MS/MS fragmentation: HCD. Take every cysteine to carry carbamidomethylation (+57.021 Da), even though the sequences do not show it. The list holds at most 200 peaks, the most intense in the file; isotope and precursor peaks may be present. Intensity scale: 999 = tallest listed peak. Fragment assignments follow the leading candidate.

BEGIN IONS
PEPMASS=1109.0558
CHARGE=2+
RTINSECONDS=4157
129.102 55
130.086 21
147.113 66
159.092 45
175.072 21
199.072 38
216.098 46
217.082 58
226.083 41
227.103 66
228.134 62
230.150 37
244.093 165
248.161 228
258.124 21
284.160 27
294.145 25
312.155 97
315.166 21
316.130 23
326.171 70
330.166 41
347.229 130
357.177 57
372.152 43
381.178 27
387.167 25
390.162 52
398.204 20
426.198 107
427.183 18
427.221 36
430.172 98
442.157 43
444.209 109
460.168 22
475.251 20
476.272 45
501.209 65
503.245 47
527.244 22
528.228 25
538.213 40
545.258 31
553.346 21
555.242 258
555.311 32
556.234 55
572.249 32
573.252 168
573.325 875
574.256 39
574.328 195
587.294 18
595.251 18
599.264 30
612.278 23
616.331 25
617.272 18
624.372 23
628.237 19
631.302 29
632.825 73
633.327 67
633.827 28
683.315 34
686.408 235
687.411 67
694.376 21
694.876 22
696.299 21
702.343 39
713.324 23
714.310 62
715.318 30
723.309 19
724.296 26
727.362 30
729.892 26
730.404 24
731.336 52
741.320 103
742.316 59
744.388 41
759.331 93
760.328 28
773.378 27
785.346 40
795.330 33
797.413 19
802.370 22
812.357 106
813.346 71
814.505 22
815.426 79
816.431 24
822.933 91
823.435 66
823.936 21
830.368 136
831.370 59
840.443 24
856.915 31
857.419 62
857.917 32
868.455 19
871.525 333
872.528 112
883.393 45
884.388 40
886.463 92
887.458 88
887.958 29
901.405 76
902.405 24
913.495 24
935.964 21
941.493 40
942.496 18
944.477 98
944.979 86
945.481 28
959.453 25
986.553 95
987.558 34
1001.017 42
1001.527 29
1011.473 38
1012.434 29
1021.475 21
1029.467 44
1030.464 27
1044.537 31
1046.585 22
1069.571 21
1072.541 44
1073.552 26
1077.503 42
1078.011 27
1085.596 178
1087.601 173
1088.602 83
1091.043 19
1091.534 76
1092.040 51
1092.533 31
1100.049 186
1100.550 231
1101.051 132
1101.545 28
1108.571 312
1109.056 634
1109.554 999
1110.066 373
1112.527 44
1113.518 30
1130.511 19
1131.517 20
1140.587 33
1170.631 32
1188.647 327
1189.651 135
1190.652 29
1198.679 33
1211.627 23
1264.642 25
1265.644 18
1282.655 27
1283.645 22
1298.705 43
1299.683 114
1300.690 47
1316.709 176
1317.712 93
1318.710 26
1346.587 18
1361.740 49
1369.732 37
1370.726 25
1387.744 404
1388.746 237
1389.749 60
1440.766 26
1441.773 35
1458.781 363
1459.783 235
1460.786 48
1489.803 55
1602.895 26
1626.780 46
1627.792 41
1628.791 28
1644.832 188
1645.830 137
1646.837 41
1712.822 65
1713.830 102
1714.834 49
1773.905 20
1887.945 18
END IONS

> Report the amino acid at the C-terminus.
That is lysine (K).

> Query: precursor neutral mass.
Neutral mass = 2 × (m/z − 1.00728) = 2216.097 Da.

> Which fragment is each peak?
147.113 → y1 +K
248.161 → y2 +T
347.229 → y3 +V
476.272 → y4 +E
573.325 → y5 +P
686.408 → y6 +L
814.505 → y7 +K
871.525 → y8 +G
986.553 → y9 +D
1087.601 → y10 +T
1188.647 → y11 +T
1316.709 → y12 +Q
1387.744 → y13 +A
694.376 → y13^2+
1458.781 → y14 +A
729.892 → y14^2+
822.933 → y15^2+ +W
1773.905 → y16 +E
1887.945 → y17 +N
944.477 → y17^2+
1001.017 → y18^2+ +I
1044.537 → y19^2+ +S
217.082 → b2 +Q[Deamidated]S
330.166 → b3 +I
444.209 → b4 +N
573.252 → b5 +E
759.331 → b6 +W
830.368 → b7 +A
901.405 → b8 +A
1029.467 → b9 +Q
1130.511 → b10 +T
1346.587 → b12 +TD
129.102 → y1-18
130.086 → y1-17
230.150 → y2-18
555.311 → y5-18
1170.631 → y11-18
1298.705 → y12-18
1299.683 → y12-17
1369.732 → y13-18
1440.766 → y14-18
935.964 → y17-17^2+
199.072 → b2-18
312.155 → b3-18
426.198 → b4-18
427.183 → b4-17
555.242 → b5-18
741.320 → b6-18
812.357 → b7-18
813.346 → b7-17
883.393 → b8-18
1012.434 → b9-17
1626.780 → b15-18
545.258 → a5
731.336 → a6
802.370 → a7
1100.049 → precursor-18^2+
1109.056 → precursor^2+
216.098 → internal-NE-28
226.083 → internal-NE-18
227.103 → internal-PE
228.134 → internal-IN
244.093 → internal-NE
258.124 → internal-WA
315.166 → internal-SIN
316.130 → internal-EW
326.171 → internal-PEV
357.177 → internal-INE
387.167 → internal-EWA
427.221 → internal-PEVT
430.172 → internal-NEW
501.209 → internal-NEWA
159.092 → imm. W
574.256 → b5 13C
574.328 → y5 13C
687.411 → y6 13C
694.876 → y13^2+ 13C
760.328 → b6 13C
823.435 → y15^2+ 13C
823.936 → y15^2+ 13C2
831.370 → b7 13C
872.528 → y8 13C
902.405 → b8 13C
944.979 → y17^2+ 13C
945.481 → y17^2+ 13C2
987.558 → y9 13C
1001.527 → y18^2+ 13C
1030.464 → b9 13C
1088.602 → y10 13C
1100.550 → precursor-18^2+ 13C
1101.051 → precursor-18^2+ 13C2
1101.545 → precursor-18^2+ 13C3
1109.554 → precursor^2+ 13C
1131.517 → b10 13C
1189.651 → y11 13C
1190.652 → y11 13C2
1300.690 → y12-17 13C
1317.712 → y12 13C
1318.710 → y12 13C2
1370.726 → y13-18 13C
1388.746 → y13 13C
1389.749 → y13 13C2
1441.773 → y14-18 13C
1459.783 → y14 13C
1460.786 → y14 13C2
1627.792 → b15-18 13C
1628.791 → b15-18 13C2

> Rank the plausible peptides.
Q[Deamidated]SINEWAAQTTDGKLPEVTK
Certainty: 99%

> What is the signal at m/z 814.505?
The ion observed at m/z 814.505 is y7. It represents the last 7 residues (KLPEVTK), charge 1+.

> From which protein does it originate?
Serpin H1 (SERPINH1, P50454), residues 171 to 190.

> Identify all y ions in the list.
y1, y2, y3, y4, y5, y6, y7, y8, y9, y10, y11, y12, y13, y14, y15, y16, y17, y18 and y19.